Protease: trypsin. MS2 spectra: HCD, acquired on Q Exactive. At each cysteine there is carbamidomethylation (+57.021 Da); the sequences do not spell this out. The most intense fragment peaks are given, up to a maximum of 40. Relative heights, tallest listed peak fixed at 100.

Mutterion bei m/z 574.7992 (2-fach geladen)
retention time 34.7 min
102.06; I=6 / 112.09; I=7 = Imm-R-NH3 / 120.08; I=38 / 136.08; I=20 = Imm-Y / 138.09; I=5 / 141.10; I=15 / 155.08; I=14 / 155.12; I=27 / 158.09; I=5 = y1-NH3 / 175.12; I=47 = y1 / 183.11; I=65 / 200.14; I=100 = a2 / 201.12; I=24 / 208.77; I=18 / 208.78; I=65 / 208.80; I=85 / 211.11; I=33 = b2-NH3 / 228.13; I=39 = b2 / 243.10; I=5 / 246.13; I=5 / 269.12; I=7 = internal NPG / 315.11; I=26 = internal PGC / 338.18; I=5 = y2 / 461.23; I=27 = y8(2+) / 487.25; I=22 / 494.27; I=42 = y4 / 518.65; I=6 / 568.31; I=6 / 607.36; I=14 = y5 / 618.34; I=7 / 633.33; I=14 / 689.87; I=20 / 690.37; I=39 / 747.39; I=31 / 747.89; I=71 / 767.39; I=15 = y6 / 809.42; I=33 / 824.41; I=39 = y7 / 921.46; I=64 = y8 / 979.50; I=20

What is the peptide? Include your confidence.
LNPGCIGVYR
How sure: 0.99
Also possible: none close

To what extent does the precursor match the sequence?
A theoretical m/z of 574.7977 puts the error at +2.6 ppm.

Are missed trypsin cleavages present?
Count: 0.

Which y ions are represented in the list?
y1, y2, y4, y5, y6, y7 and y8.

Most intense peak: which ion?
Identity of m/z 200.14: a2 - the first 2 residues (LN), charge 1+, minus CO.